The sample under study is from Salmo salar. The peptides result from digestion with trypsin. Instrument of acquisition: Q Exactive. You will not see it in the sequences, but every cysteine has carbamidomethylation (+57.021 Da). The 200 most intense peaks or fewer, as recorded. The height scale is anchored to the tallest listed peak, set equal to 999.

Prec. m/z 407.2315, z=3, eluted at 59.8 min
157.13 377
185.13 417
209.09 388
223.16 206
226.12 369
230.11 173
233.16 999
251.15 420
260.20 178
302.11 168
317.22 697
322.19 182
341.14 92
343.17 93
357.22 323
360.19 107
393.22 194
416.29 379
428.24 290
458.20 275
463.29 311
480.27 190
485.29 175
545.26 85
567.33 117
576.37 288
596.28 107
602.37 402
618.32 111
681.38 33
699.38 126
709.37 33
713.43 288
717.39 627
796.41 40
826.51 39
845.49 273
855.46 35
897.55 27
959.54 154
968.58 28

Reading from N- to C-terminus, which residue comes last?
Lysine (K).

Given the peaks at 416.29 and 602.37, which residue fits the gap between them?
It works out to 186.08, which fits tryptophan (W) (residue mass 186.08).

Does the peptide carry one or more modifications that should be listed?
No.

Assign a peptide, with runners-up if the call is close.
FINKDWVGIK (99%)

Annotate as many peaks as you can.
233.16: a2; 260.20: y2; 302.11: int DW; 317.22: y3; 343.17: int WVG; 416.29: y4; 458.20: int DWVG; 480.27: y8 2+; 602.37: y5; 618.32: b5; 699.38: y6-H2O; 717.39: y6; 845.49: y7